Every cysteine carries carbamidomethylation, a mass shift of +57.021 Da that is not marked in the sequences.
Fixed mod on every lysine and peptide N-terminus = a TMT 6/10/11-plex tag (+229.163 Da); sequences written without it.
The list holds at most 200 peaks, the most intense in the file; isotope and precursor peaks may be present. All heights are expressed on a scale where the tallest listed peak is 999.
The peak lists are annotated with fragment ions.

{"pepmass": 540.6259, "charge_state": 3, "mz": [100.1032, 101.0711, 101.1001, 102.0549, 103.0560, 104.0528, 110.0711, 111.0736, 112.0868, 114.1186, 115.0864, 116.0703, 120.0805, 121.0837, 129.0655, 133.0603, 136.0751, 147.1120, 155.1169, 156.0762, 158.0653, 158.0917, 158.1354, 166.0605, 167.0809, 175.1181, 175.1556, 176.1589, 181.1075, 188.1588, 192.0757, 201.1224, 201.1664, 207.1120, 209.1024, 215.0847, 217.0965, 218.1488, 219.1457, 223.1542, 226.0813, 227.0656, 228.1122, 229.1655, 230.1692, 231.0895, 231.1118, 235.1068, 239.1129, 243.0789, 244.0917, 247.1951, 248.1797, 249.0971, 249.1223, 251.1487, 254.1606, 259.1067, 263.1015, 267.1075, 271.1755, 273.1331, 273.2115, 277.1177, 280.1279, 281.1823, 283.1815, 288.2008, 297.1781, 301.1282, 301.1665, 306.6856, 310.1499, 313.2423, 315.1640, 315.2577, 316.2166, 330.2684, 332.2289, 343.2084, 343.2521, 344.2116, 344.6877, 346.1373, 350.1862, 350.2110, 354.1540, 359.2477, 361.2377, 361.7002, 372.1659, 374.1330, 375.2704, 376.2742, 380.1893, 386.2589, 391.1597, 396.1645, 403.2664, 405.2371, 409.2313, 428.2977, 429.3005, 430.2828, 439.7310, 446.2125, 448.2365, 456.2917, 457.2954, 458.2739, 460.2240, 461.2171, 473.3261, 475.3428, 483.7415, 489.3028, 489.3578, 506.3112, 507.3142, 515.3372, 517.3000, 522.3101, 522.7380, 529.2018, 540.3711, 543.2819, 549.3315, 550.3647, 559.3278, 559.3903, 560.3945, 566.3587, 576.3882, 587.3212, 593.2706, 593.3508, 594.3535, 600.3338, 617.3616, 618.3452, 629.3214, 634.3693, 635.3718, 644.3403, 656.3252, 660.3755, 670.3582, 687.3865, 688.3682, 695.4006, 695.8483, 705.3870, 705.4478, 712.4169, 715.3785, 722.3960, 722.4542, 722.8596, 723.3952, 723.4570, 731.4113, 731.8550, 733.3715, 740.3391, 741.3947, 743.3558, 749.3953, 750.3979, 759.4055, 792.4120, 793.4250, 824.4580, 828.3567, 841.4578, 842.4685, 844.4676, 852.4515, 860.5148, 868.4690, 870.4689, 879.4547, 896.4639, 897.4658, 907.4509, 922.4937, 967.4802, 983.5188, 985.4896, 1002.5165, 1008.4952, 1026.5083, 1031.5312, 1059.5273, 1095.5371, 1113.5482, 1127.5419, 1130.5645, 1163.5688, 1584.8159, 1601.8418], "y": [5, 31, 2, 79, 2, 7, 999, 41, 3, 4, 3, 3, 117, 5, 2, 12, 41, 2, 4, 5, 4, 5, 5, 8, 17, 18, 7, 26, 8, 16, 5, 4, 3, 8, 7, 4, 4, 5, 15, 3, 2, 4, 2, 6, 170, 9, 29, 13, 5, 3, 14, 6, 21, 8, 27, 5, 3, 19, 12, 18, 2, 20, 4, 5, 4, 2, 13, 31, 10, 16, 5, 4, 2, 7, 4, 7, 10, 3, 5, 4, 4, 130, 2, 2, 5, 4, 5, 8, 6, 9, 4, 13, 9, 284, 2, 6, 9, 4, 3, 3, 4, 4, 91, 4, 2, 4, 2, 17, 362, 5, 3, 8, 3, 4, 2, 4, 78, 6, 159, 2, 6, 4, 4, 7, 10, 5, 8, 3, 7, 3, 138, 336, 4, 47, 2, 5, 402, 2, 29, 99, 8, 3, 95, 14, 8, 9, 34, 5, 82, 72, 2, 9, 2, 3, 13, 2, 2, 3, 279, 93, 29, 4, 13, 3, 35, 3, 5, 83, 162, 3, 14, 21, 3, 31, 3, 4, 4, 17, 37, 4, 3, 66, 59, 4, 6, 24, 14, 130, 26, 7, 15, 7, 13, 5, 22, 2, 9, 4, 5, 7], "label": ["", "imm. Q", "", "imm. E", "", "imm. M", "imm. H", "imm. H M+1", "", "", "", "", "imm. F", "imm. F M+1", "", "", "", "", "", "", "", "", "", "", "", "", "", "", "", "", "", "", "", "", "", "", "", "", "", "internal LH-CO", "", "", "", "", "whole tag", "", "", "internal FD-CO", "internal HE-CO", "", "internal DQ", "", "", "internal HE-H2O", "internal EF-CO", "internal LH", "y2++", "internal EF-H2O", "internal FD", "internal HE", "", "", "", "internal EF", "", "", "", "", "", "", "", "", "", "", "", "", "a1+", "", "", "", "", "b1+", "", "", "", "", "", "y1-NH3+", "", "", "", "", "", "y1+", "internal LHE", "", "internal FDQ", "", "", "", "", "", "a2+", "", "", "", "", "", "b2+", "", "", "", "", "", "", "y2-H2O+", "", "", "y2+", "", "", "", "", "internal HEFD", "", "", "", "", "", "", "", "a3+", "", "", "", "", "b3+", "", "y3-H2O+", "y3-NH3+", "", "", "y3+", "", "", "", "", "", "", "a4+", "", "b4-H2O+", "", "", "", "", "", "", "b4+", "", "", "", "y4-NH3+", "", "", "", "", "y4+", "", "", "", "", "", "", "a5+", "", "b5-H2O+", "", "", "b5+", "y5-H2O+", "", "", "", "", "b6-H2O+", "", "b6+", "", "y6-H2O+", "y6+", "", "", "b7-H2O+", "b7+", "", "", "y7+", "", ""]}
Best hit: NLHEFDQMK, 99%
Mods: only the fixed ones | Elemental formula: C66[13C]8H116N16[15N]2O20S | Error: +1.0 ppm | Bonds covered: 8 of 8 | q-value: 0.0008 | From protein: phosphatidylinositol 3-kinase (NEMVEDRAFT_v1g242402, A7S2J3) | Location: 123-131 | Protein's organism: Nematostella vectensis | Neutral mass: 1618.856 Da

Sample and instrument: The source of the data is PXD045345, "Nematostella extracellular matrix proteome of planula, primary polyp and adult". The sample derives from Nematostella vectensis. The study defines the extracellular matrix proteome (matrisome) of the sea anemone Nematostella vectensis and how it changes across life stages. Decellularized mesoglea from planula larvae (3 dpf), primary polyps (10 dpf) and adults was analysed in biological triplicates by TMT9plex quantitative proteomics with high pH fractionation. Conditions of this sample: material: decellularized mesoglea (extracellular matrix). Protein cleavage by trypsin. Instrument = Q Exactive.